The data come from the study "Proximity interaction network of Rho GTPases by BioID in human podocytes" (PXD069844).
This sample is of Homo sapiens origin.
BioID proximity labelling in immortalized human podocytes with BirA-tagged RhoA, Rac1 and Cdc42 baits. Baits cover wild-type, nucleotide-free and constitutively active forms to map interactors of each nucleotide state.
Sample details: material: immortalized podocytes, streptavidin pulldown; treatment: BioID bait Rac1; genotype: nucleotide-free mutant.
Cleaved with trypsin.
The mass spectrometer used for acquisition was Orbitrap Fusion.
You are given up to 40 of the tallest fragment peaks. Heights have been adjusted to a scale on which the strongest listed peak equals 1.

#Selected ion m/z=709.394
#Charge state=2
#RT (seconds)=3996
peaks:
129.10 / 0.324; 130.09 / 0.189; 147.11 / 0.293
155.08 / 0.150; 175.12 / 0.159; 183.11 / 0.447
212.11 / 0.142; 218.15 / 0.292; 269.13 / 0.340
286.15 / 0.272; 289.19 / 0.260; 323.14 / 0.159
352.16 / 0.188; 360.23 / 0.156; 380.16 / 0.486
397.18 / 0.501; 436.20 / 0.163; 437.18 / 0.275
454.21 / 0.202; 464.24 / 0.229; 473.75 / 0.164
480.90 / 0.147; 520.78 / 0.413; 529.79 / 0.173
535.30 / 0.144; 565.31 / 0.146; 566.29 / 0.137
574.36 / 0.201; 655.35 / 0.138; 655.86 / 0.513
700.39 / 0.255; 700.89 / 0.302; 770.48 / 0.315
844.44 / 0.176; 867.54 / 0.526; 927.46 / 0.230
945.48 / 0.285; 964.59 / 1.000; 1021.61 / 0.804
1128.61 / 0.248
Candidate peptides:
* PGGGQGPPPVTLAAAK 0.99
Formula: C63H104N18O19 | Matched intensity: 68% | Bond coverage: 13 of 15 | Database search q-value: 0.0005 | Cleavage: one end was not made by the enzyme
Interpreted peaks: 129.10 y1-H2O; 130.09 y1-NH3; 147.11 y1; 155.08 b2; 212.11 b3; 218.15 y2; 269.13 b4; 289.19 y3; 360.23 y4; 380.16 b5-NH3; 397.18 b5; 436.20 b6-H2O; 437.18 b6-NH3; 454.21 b6; 574.36 y6; 700.39 prec-H2O++; 700.89 prec-NH3++; 770.48 y8; 844.44 b10; 867.54 y9; 927.46 b11-H2O; 945.48 b11; 964.59 y10; 1021.61 y11